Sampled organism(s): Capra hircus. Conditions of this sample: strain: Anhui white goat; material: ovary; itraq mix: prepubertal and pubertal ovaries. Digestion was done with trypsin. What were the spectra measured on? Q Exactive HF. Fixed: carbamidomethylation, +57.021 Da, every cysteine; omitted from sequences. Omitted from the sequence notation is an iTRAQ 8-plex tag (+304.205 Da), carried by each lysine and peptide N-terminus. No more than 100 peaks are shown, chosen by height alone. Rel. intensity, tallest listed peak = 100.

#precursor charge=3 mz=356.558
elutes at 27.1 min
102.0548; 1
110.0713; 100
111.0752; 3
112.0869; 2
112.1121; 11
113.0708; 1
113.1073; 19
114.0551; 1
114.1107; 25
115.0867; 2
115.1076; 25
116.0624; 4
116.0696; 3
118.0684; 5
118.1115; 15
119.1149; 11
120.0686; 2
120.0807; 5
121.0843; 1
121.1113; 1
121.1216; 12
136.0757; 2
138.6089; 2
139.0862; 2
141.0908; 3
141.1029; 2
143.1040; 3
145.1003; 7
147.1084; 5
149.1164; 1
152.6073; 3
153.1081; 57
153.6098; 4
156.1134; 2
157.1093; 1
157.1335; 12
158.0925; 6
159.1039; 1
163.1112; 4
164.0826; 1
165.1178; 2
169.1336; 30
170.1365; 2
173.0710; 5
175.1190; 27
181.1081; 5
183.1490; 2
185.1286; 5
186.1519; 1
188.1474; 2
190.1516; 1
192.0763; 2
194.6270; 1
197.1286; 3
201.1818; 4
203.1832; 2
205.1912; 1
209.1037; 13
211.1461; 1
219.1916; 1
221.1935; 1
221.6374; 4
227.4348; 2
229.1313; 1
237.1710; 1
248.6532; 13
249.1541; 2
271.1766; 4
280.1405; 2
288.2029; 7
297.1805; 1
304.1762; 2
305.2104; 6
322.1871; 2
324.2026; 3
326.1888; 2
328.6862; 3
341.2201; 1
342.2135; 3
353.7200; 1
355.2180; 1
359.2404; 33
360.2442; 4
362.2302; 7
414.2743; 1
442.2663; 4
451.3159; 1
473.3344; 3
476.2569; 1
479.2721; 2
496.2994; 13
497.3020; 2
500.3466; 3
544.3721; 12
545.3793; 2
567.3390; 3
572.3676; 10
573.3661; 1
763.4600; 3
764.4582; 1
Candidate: GLPHIAR
Certainty: good, 90%
Molecular formula: C41[13C]7H82N15[15N]O11 | Calculated monoisotopic mass: 1066.6554 Da | Explained intensity: 59% | Cleavages seen: 5 of 6 | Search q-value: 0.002 | Precursor neutral mass: 1066.652 Da
Interpreted peaks:
175.1190: y1
359.2404: y3
496.2994: y4
248.6532: y4²⁺
297.1805: y5²⁺
353.7200: y6²⁺
362.2302: b1
572.3676: b3
157.1093: y1-H2O
158.0925: y1-NH3
229.1313: y2-NH3
342.2135: y3-NH3
479.2721: y4-NH3
544.3721: a3
157.1335: IA-CO internal
183.1490: LP-CO internal
185.1286: IA internal
211.1461: LP internal
322.1871: HIA internal
110.0713: imm. H
112.0869: imm. R-NH3
305.2104: cleaved tag
113.1073: reporter ion
114.1107: reporter ion
115.1076: reporter ion
118.1115: reporter ion
119.1149: reporter ion
121.1113: reporter ion
121.1216: reporter ion
111.0752: imm. H M+1
249.1541: y4²⁺ M+1
360.2442: y3 M+1
497.3020: y4 M+1
545.3793: a3 M+1
573.3661: b3 M+1